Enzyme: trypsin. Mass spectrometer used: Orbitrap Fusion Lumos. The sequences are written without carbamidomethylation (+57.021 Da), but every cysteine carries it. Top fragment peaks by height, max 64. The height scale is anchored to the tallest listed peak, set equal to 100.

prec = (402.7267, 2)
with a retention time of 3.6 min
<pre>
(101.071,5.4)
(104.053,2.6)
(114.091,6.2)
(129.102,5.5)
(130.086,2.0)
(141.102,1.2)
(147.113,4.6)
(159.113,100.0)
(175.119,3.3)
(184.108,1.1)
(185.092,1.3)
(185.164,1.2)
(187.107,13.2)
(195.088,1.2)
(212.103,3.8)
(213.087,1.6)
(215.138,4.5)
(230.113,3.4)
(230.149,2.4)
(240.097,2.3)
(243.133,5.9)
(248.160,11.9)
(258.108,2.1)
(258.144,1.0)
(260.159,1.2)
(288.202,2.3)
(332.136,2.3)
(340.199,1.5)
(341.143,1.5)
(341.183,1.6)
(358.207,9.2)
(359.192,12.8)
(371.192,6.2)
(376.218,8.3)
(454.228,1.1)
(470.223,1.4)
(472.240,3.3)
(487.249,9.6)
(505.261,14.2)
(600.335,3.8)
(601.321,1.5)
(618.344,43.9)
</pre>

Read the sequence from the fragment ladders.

The precursor is at m/z 402.7267, its charge is 2+, and its neutral mass is 803.439 Da.

Start at 19.018 (water plus a proton) and follow the y series from the C-terminus:
y1 147.113: +128.095 = K
y2 248.160: +101.047 = T
y3 376.218: +128.058 = Q
y4 505.261: +129.043 = E
y5 618.344: +113.083 = L/I
What remains between the final y ion and the whole peptide (MH+)? 186.10 = possibly S + V

Result: [gap 186.10]LEQTK, incomplete where a mass is shown. L stands for leucine or isoleucine, which have the same mass.

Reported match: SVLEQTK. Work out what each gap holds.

The gap of 186.10 is SV, calculated 186.100.
Calculated mass 803.439 Da; observed 803.439 Da.

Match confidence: almost certain, 99%
Assignments:
- imm. Q, 101.07
- y1-H2O, 129.10
- y1-NH3, 130.09
- y1, 147.11
- a2, 159.11
- b2, 187.11
- int. QT-H2O, 212.10
- int. LE-CO, 215.14
- int. QT, 230.11
- y2-H2O, 230.15
- int. EQ-H2O, 240.10
- int. LE, 243.13
- y2, 248.16
- int. EQ, 258.11
- y3-H2O, 358.21
- y3-NH3, 359.19
- int. LEQ, 371.19
- y3, 376.22
- int. LEQT, 472.24
- y4-H2O, 487.25
- y4, 505.26
- y5-H2O, 600.34
- y5-NH3, 601.32
- y5, 618.34